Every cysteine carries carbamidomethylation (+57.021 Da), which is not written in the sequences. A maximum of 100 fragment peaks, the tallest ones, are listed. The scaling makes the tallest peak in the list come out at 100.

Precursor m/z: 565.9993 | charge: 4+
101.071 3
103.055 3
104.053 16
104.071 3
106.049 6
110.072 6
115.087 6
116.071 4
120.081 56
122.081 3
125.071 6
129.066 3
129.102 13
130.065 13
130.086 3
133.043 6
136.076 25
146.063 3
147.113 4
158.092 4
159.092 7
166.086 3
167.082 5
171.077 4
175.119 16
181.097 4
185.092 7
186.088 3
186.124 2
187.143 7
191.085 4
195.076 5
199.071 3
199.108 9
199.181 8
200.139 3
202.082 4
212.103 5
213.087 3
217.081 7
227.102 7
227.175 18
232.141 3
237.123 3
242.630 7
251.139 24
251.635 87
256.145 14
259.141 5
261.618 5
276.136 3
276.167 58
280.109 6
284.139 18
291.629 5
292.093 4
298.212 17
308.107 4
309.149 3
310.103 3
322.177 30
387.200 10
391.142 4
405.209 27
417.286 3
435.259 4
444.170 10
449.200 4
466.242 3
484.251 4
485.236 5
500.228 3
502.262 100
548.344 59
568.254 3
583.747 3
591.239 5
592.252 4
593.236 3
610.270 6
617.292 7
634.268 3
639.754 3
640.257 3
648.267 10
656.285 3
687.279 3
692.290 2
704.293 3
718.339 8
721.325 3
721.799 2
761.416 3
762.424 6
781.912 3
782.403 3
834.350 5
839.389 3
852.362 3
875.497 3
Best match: NPDHEKMPWCFTTDPETR (99%)
Mods: only the fixed ones
Intensity explained: 61%
Cleavages seen: 13 of 17
From protein: Plasminogen (LOC106571394, A0A1S3MAB2)
Taxon: Salmo salar
Order not shown by the fragments: N1-P2, D3-E5, P8-W9
Peak identities:
  175.119 y1
  276.167 y2
  405.209 y3
  502.262 y4
  251.635 y4^2+
  617.292 y5
  309.149 y5^2+
  718.339 y6
  212.103 b2
  593.236 b5
  721.325 b6
  852.362 b7
  568.254 b9^2+
  648.267 b10^2+
  721.799 b11^2+
  158.092 y1-17
  259.141 y2-17
  387.200 y3-18
  484.251 y4-18
  485.236 y4-17
  242.630 y4-18^2+
  195.076 b2-17
  310.103 b3-17
  704.293 b6-17
  834.350 b7-18
  639.754 b10-17^2+
  185.092 internal PD-28
  199.071 internal TD-18
  199.108 internal PE-28
  213.087 internal PD
  217.081 internal TD
  227.102 internal PE
  256.145 internal PW-28
  280.109 internal CF-28
  284.139 internal PW
  308.107 internal CF
  444.170 internal PWC
  591.239 internal PWCF
  692.290 internal PWCFT
  104.053 imm M
  110.072 imm H
  120.081 imm F
  133.043 imm C(cam)
  159.092 imm W
  640.257 b10-17^2+ 13C

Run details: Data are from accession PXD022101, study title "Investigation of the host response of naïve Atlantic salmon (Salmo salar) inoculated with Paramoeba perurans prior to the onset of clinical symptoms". Taxonomy: Salmo salar. Experimental condition: material: blood serum. enzyme=trypsin. Tandem mass spectra were obtained on Q Exactive by means of HCD fragmentation.